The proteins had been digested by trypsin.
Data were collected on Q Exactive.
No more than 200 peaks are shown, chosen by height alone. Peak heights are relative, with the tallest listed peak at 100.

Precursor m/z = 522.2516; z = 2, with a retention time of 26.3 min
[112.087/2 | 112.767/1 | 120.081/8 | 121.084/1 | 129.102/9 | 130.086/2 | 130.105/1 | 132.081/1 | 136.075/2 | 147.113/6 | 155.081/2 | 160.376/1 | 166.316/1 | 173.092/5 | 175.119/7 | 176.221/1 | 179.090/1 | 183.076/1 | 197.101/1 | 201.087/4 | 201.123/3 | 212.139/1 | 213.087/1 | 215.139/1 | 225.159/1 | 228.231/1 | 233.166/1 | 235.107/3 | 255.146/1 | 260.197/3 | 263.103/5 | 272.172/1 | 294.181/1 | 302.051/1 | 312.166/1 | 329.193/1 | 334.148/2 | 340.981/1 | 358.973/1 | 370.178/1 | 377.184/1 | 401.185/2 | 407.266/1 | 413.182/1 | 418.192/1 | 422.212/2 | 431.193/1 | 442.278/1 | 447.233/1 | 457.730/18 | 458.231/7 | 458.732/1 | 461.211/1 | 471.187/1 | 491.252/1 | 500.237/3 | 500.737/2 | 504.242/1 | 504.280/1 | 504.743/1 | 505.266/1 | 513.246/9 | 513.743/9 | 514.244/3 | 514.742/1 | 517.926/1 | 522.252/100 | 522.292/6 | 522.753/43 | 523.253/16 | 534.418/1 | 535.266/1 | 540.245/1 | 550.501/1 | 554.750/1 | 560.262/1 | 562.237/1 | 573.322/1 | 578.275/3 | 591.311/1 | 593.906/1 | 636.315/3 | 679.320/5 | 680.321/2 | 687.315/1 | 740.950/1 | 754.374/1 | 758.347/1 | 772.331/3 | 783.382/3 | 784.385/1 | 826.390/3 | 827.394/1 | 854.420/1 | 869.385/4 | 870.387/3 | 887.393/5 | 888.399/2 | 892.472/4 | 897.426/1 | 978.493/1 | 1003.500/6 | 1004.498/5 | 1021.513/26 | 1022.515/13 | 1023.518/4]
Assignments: nothing assigned
Best match: no reliable match
Measured neutral mass: 1042.489 Da